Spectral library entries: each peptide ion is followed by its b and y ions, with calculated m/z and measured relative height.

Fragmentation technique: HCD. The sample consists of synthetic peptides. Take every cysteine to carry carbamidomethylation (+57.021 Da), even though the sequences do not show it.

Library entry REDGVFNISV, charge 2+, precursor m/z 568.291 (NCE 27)
118.086: 7 (y1)
205.118: 55 (y2)
318.202: 3 (y3)
352.672: 5 (b6++)
401.178: 3 (b3)
409.693: 18 (b7++)
466.235: 13 (b8++)
509.751: 19 (b9++)
557.268: 34 (b5)
704.336: 23 (b6)
818.379: 100 (b7)
931.463: 64 (b8)
1018.495: 8 (b9)

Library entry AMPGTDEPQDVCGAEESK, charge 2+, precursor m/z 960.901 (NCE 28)
234.145: 2 (y2)
363.187: 1 (y3)
492.230: 1 (y4)
620.289: 2 (y6)
702.276: 2 (b7)
780.319: 4 (y7)
859.862: 100 (y16++)
879.388: 3 (y8)
925.383: 2 (y17++)
994.415: 2 (y9)
1219.526: 11 (y11)
1348.568: 2 (y12)
1463.595: 1 (y13)

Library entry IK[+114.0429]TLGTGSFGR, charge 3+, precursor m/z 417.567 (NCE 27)
175.119: 16 (y1)
190.108: 10 (y3++)
229.142: 2 (b3++)
232.140: 44 (y2)
233.624: 11 (y4++)
262.135: 2 (y5++)
312.659: 5 (y6++)
356.229: 12 (b2)
364.719: 3 (b6++)
379.209: 81 (y3)
393.229: 2 (b7++)
448.235: 4 (y9++)
457.277: 20 (b3)
466.241: 72 (y4)
523.262: 100 (y5)
569.304: 3 (y10++)
570.361: 8 (b4)
624.310: 13 (y6)
627.382: 25 (b5)
681.331: 16 (y7)
728.430: 4 (b6)
785.452: 3 (b7)